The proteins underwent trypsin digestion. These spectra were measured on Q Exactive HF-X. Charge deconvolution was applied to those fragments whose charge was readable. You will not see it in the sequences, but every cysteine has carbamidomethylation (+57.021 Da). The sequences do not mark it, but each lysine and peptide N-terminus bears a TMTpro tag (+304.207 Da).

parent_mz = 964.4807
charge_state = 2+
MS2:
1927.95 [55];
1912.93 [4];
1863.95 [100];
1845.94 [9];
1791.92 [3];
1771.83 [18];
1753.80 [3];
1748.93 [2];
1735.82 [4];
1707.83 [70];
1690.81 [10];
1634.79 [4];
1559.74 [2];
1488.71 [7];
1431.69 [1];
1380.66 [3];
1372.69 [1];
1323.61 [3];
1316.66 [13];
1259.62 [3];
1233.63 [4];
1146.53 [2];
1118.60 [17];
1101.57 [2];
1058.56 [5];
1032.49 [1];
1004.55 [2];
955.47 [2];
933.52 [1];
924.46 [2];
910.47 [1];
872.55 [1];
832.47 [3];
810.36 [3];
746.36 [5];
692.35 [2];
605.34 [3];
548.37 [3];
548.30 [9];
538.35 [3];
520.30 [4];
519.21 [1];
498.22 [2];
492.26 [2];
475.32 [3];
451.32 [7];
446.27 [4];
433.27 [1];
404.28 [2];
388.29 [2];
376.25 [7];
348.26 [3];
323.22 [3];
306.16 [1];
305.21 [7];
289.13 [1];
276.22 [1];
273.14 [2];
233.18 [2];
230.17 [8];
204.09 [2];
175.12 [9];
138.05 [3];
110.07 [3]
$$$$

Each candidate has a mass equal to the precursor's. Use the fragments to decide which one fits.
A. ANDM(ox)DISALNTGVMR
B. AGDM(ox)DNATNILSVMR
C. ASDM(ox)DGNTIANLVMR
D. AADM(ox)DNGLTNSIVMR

The peptide is AGDM(ox)DNATNILSVMR (B). b and y ions matched to peaks: 4 for A, 15 for B, 3 for C and 6 for D.

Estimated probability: 99%
Annotated peaks: 175.12 [y_1], 289.13 [y_2-NH3], 305.21 [cleaved tag], 306.16 [y_2], 348.26 [a_1], 376.25 [b_1], 433.27 [b_2], 492.26 [y_4], 520.30 [a_3], 548.30 [b_3], 605.34 [y_5], 746.36 [b_5-CH4SO], 810.36 [b_5], 832.47 [y_7], 933.52 [y_8], 955.47 [precursor-H2O++], 1004.55 [y_9], 1032.49 [b_8-CH4SO], 1101.57 [y_10-NH3], 1118.60 [y_10], 1146.53 [b_9-CH4SO], 1233.63 [y_11], 1259.62 [b_10-CH4SO], 1316.66 [y_12-CH4SO], 1323.61 [b_10], 1372.69 [b_11-CH4SO], 1380.66 [y_12], 1431.69 [y_13-CH4SO], 1488.71 [y_14-CH4SO], 1735.82 [b_14-H2O], 1927.95 [precursor]